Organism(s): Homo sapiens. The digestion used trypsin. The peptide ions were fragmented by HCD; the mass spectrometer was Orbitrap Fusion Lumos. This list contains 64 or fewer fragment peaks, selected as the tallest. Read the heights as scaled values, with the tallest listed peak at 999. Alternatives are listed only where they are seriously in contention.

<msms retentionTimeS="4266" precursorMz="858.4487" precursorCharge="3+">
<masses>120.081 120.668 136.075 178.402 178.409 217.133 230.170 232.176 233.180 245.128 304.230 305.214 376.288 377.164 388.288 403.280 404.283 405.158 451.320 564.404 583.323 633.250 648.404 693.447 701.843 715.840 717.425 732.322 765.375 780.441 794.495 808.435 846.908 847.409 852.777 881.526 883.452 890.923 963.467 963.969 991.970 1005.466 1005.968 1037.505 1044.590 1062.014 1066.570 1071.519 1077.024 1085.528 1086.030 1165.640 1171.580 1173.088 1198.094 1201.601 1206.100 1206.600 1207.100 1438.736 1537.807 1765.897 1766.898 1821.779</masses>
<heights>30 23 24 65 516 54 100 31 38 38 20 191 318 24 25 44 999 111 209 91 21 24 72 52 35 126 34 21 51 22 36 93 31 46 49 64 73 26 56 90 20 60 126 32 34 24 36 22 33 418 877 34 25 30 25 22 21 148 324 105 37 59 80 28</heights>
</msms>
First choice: unassigned